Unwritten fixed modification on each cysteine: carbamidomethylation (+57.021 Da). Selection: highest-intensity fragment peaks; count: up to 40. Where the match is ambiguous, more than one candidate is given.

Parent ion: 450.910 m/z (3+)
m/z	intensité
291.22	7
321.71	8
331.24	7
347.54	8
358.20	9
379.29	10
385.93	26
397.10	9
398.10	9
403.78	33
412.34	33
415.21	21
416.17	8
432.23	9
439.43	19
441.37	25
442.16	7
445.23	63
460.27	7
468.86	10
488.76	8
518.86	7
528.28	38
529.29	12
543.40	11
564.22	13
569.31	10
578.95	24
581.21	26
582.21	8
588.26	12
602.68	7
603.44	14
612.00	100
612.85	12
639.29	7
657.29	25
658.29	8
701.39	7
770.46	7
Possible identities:
1) KWEHLELGPGGK - 99%
PTMs: none
Monoisotopic mass: 1349.7092 Da
Share of listed intensity explained: 52%
Backbone bonds with an ion: 7 of 11
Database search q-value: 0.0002
Source protein: KOW domain-containing protein (CHLRE_16g652550v5, A8J9D9)
Neutral mass: 1349.708 Da
Identified fragments: 612.00 -> y11++; 528.28 -> y6; 412.34 -> b6++; 581.21 -> b4; 385.93 -> y8++; 657.29 -> y7; 415.21 -> y5; 564.22 -> b4-NH3; 529.29 -> y6 M+1; 468.86 -> b7++; 358.20 -> y4; 658.29 -> y7 M+1; 582.21 -> b4 M+1; 291.22 -> b4++; 639.29 -> y7-H2O; 770.46 -> y8; 518.86 -> y10++

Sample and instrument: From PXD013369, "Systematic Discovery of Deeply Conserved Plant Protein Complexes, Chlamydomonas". Derived from Chlamydomonas reinhardtii. Co-fractionation mass spectrometry (CF-MS) of Chlamydomonas reinhardtii native protein extracts, used to find conserved plant protein complexes. Whole-organism extract of strain UTEX 90 was separated by size exclusion and by ion exchange chromatography. An attempted nuclear extract of the cell-wall-less strain UTEX 2337 was separated by size exclusion. Each fraction was analysed by LC-MS/MS. Recorded for this sample: run type: fraction series; strain: UTEX 2337 (cell wall-less); material: whole cells; extract: nuclear extract (CelLytic PN kit); method: size exclusion fractionation (BioSep-SEC-s4000), Orbitrap Fusion; fraction: 14. The peptides come from proteins digested with trypsin. The fragment scans are low resolution (about ±0.5 m/z).